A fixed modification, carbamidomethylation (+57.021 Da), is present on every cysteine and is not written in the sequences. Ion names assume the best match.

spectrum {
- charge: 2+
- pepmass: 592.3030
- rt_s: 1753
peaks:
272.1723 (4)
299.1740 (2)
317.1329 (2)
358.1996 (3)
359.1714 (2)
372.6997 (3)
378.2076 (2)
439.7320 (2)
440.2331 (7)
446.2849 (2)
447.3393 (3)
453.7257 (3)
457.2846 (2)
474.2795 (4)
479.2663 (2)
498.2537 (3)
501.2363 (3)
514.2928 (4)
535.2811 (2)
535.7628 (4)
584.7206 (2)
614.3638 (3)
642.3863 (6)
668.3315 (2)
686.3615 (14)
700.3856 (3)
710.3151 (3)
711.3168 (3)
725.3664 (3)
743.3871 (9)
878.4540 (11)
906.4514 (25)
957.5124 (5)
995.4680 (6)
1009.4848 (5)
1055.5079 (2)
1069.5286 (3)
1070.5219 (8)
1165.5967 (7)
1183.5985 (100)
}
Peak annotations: 710.32 y6, 1070.52 y9 +GFR, 535.76 y9²⁺, 474.28 b4, 686.36 b6 +PD, 743.39 b7 +G, 906.45 b8 +Y, 453.73 b8²⁺, 995.47 y8-H2O, 725.37 b7-H2O, 446.28 a4, 878.45 a8, 1183.60 p
Best candidate: LGFRPDGYMK
P(correct): 0.99
Calculated monoisotopic mass: 1182.5856 Da
Mass error: +5.0 ppm
Taxon: Caulobacter vibrioides
Order taken from the database: G2-R4, P5-D6, M9-K10

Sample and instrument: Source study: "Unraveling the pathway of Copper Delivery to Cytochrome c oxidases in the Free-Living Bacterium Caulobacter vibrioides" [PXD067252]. The sample comes from Caulobacter vibrioides NA1000. Sample details: strain: NA1000; material: whole cells. Digest: trypsin. Instrument | timsTOF Pro.